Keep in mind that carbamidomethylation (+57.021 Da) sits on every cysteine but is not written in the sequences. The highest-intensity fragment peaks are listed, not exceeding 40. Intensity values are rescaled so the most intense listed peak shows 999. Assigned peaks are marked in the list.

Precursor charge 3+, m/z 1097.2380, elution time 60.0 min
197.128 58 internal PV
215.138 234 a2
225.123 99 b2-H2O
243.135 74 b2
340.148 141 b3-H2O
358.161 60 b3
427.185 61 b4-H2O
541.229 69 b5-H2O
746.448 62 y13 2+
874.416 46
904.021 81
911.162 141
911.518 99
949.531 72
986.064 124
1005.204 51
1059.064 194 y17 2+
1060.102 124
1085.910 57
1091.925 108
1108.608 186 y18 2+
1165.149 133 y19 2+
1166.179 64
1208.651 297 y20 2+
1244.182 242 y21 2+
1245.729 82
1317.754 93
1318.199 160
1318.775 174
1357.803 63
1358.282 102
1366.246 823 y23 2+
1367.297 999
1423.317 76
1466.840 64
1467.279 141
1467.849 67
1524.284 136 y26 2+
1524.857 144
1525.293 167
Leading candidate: ELDSNPFASLVFYWEPLNRQVRVEGPVK
Probability correct: 0.90
Lower-ranked matches: -
PTMs: none
Monoisotopic mass: 3288.6931 Da
Intensity explained: 47%
Backbone bonds with an ion: 9 of 27
Source protein: Pyridoxine-5'-phosphate oxidase (PNPO, Q9NVS9)
Position in protein: 120-147
Species: Homo sapiens
Measured neutral mass: 3288.692 Da

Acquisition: Sample organism: Homo sapiens. Proteins were subjected to digestion with trypsin. Note that fragmentation was by HCD.